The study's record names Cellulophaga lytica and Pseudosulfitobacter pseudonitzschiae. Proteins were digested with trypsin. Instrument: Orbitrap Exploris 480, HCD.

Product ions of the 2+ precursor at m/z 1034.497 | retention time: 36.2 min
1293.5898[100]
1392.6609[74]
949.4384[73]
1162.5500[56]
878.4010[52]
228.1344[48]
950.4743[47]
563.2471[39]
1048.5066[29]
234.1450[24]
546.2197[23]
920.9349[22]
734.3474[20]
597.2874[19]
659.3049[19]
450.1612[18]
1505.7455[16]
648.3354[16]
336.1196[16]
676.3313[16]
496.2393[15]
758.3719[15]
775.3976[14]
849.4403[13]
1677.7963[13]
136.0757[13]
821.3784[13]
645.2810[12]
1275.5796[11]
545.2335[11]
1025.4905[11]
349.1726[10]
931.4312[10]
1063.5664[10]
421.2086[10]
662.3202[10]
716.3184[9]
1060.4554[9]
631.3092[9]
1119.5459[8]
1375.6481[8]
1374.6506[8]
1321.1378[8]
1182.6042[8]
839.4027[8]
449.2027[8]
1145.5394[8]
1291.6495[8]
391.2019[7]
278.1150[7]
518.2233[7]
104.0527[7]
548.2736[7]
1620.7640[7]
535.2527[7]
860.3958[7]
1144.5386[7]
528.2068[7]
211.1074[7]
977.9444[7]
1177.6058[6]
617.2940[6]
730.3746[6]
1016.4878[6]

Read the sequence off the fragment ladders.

The neutral mass calculated from the precursor m/z 1034.497 and charge 2+ is 2066.979 Da.

y series, reading in from the C-terminus, initial value water plus a proton (19.018):
y2 234.1450: +215.1272 = a gap consistent with K + S
y3 349.1726: +115.0276 = D
y4 496.2393: +147.0667 = F
y5 597.2874: +101.0481 = T
y6 734.3474: +137.0600 = H
y7 821.3784: +87.0310 = S
y8 878.4010: +57.0226 = G
y9 949.4384: +71.0374 = A
y10 1048.5066: +99.0682 = V
y11 1162.5500: +114.0434 = N
y12 1293.5898: +131.0398 = M
y13 1392.6609: +99.0711 = V
y14 1505.7455: +113.0846 = L/I
y15 1620.7640: +115.0185 = D
y16 1677.7963: +57.0323 = G
Mass difference, last y ion to MH+: 390.19 = a gap of unknown composition

Stepping through the b ions from the N-terminus, beginning from a proton (1.007):
b2 228.1344: +227.1271 = a gap consistent with A + R, or L/I + N, or Q + V
b3 391.2019: +163.0675 = Y
b5 563.2471: +172.0452 = a gap consistent with D + G
b6 676.3313: +113.0842 = L/I
b7 775.3976: +99.0663 = V
b? 1119.5459: +344.1483 = a gap of unknown composition

Partial sequence: [227.1271]YGDLVMNVAGSHTFD[215.1272]. Each L may be isoleucine.

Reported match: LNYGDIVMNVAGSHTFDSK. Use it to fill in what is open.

227.1271 = LN (calculated 227.127)
215.1272 = SK (calculated 215.127)
Whole peptide: calculated 2066.973 Da, measured 2066.979.

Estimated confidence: firm, 99%
Ions assigned: y12 at 1293.5898, y13 at 1392.6609, y9 at 949.4384, y11 at 1162.5500, y8 at 878.4010, b2 at 228.1344, b5 at 563.2471, y10 at 1048.5066, y2 at 234.1450, b5-NH3 at 546.2197, y17 2+ at 920.9349, y6 at 734.3474, y5 at 597.2874, b6-NH3 at 659.3049, internal-NYGD at 450.1612, y14 at 1505.7455, a6 at 648.3354, internal-YGD at 336.1196, b6 at 676.3313, y4 at 496.2393, b7-NH3 at 758.3719, b7 at 775.3976, y16 at 1677.7963, immonium Y at 136.0757, y7 at 821.3784, y12-H2O at 1275.5796, b5-H2O at 545.2335, p-H2O 2+ at 1025.4905, y3 at 349.1726, y9-H2O at 931.4312, b10 at 1119.5459, y13-H2O M+1 at 1375.6481, y13-H2O at 1374.6506, y16 2+ at 839.4027, internal-YGDI at 449.2027, y11-H2O M+1 at 1145.5394, b3 at 391.2019, internal-NY at 278.1150, immonium M at 104.0527, y15 at 1620.7640, a5 at 535.2527, y11-H2O at 1144.5386, b2-NH3 at 211.1074, y18 2+ at 977.9444